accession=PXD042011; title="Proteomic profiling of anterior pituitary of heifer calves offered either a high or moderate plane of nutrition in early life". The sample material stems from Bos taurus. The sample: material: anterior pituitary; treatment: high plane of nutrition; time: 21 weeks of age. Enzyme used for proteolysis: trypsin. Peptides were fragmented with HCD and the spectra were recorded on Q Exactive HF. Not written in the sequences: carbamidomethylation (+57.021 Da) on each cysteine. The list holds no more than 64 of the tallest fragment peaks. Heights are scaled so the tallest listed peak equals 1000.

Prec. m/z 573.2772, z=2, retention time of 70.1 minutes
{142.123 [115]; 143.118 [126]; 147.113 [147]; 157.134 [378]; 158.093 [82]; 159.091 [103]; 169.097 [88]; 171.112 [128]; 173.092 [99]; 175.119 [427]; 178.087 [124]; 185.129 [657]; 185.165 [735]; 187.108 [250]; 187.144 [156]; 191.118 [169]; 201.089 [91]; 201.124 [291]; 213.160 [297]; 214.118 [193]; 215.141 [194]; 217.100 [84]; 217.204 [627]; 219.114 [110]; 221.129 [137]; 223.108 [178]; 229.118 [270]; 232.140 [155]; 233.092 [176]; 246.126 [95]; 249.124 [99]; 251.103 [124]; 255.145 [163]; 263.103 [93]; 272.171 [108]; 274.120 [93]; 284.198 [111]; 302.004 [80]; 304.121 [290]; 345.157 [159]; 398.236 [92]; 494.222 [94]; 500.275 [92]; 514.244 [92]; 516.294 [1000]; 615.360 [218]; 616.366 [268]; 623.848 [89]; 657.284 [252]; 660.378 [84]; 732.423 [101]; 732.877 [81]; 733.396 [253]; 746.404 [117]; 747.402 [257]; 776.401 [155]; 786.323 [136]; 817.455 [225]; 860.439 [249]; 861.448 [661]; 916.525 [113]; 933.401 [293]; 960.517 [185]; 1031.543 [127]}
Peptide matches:
- VLFEYMMGR: high
Formula: C52H80N12O13S2
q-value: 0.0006
Protein match: Golgin A4 (GOLGA4, A0A3Q1N365)
Protein positions: 2230-2238
Residues whose order the peaks leave open: V1-L2
Interpreted peaks: y1+ = 175.119, y2+ = 232.140, y4+ = 494.222, y5+ = 657.284, y6+ = 786.323, y7+ = 933.401, b2+ = 213.160, y1-NH3+ = 158.093, a2+ = 185.165